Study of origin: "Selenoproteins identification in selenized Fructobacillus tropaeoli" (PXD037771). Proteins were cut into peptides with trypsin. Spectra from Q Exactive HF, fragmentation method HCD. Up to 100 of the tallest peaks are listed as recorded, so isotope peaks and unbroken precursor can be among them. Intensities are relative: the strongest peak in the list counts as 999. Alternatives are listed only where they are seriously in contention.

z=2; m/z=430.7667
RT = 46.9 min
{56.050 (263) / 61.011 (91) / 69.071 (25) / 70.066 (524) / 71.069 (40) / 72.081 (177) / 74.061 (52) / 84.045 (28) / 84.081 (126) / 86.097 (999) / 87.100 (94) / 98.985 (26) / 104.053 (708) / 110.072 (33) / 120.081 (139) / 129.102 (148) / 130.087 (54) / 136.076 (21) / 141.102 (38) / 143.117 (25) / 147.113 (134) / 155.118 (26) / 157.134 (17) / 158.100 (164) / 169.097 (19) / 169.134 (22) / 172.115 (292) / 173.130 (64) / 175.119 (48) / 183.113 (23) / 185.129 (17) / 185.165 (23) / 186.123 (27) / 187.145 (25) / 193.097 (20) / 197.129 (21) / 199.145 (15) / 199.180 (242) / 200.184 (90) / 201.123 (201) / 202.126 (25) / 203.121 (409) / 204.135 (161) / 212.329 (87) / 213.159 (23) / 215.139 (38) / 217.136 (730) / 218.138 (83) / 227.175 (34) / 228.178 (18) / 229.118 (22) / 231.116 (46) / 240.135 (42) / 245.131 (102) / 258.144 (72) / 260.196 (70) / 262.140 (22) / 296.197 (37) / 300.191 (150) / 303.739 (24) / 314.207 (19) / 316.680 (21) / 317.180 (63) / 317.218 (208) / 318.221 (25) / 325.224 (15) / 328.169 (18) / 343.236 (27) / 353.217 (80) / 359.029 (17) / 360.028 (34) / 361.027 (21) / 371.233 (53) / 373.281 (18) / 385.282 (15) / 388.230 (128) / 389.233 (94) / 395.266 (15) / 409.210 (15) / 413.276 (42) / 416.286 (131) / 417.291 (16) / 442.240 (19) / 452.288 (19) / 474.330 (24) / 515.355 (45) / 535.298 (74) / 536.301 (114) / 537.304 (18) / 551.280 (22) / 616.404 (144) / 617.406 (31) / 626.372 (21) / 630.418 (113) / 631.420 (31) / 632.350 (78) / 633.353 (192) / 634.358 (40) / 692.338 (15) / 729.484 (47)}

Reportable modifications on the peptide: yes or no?
None to report.

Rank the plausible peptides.
MLTVVLGK - almost certain, 99%

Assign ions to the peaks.
y(1)	147.113
y(2)	204.135
y(3)	317.218
y(4)	416.286
y(5)	515.355
y(6)	616.404
y(7)	729.484
b(2)	245.131
y(1)-H2O	129.102
y(1)-NH3	130.087
y(2)-H2O	186.123
y(3)-NH3	300.191
b(3)-H2O	328.169
a(2)	217.136
internal TV-CO	173.130
internal TV-H2O	183.113
internal VL-CO	185.165
internal LT-CO	187.145
internal LT-H2O	197.129
internal VV	199.145
internal TV	201.123
internal VL	213.159
internal LT	215.139
internal LTV-H2O	296.197
internal LTV	314.207
internal LTVV	413.276
imm(V)	72.081
imm(T)	74.061
imm(K-NH3)	84.081
imm(L/I)	86.097
imm(M)	104.053
imm(L/I) isotope	87.100
internal TV isotope	202.126
a(2) isotope	218.138
y(3) isotope	318.221
y(4) isotope	417.291
y(6) isotope	617.406